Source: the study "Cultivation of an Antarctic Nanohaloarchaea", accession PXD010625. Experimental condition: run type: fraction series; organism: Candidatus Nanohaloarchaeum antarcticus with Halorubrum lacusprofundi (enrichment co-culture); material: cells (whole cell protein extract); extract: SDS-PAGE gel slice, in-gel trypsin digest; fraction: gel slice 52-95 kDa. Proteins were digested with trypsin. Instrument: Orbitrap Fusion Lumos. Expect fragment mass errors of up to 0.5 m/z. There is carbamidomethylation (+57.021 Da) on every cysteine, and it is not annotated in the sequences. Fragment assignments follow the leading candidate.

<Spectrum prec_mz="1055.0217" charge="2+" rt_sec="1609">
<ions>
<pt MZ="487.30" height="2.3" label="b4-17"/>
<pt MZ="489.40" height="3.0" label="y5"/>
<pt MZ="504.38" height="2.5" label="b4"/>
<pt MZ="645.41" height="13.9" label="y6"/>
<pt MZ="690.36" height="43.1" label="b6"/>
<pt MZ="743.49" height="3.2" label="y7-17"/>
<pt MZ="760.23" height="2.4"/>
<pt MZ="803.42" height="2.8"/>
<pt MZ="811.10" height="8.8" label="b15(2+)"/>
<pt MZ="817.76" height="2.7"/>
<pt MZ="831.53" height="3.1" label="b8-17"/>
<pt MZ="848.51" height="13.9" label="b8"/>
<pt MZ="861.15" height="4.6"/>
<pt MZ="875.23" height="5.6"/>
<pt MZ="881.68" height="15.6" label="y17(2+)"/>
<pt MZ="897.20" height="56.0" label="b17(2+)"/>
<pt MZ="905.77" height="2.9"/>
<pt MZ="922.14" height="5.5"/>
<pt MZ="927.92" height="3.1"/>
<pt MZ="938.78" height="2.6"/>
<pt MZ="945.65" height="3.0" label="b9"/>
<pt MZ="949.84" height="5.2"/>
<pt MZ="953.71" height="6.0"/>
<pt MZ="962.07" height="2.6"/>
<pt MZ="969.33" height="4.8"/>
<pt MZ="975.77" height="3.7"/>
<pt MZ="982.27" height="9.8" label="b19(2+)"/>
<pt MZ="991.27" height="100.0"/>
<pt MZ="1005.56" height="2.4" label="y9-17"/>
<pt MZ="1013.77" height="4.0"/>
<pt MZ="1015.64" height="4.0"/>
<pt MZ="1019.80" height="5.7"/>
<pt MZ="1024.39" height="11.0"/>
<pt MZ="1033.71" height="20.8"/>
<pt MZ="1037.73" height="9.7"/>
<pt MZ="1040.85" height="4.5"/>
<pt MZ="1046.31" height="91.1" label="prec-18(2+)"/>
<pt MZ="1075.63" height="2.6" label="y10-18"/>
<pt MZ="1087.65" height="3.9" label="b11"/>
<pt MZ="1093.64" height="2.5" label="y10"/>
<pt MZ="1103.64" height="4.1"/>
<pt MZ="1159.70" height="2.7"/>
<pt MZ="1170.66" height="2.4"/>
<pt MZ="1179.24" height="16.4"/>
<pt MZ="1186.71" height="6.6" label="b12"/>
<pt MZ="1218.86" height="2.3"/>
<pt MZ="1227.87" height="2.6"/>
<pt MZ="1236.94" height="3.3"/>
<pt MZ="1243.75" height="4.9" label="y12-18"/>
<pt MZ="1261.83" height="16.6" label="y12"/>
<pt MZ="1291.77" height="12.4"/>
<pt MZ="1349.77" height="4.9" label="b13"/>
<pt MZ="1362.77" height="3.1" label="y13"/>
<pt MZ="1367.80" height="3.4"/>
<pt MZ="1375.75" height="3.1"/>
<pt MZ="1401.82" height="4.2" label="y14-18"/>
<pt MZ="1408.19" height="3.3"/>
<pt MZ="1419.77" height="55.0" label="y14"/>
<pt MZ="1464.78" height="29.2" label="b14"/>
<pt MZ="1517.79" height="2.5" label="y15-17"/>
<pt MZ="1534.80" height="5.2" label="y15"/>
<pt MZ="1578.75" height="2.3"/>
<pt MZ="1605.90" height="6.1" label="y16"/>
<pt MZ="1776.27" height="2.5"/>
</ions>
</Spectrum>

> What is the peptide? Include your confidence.
AFERADGTPAAVYDRGDLGK (confidence 0.99)

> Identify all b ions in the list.
b4, b6, b8, b9, b11, b12, b13, b14, b15, b17 and b19.

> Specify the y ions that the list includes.
y5, y6, y10, y12, y13, y14, y15, y16 and y17.

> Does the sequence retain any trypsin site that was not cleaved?
2: after R4 and R15.